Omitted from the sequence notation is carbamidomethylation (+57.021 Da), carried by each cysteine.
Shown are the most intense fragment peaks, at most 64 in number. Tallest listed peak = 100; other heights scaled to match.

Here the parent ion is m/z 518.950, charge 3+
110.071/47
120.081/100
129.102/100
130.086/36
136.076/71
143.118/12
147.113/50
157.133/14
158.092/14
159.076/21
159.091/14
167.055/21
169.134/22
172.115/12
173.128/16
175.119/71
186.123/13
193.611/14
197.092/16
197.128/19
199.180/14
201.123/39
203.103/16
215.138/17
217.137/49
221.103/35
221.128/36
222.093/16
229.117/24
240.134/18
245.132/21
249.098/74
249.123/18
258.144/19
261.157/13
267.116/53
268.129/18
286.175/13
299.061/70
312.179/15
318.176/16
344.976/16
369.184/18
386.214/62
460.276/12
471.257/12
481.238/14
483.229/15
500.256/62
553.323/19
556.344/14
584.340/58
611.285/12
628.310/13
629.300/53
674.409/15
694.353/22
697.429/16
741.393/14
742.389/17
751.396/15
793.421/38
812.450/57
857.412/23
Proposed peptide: KGVEGLIDIENPNR picked at isotope +1
Match confidence: good
Other possibilities: none found
Mods: none | Formula: C66H112N20O23 | Monoisotopic mass: 1552.8209 Da | Bond coverage: 9 of 13 | Observed mass: 1553.828 Da (M+1 peak) | Order not fixed by the main ion series: K1-G2, V3-G5, P12-N13
What each peak is: y1 = 175.119; y4 = 500.256; y3 = 386.214; b6 = 584.340; b8 = 812.450; y5 = 629.300; y7 = 857.412; y3-17 = 369.184; y6 = 742.389; b7 = 697.429; y4-17 = 483.229; y3^2 = 193.611; a6 = 556.344; y1-17 = 158.092; b2 = 186.123; b5 = 471.257; y5-18 = 611.285

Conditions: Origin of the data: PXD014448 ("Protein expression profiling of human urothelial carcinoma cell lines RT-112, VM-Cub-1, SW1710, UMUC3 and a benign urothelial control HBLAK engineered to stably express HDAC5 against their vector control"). The sample derives from Homo sapiens. The proteins were cleaved with trypsin. Setup: Q Exactive, HCD.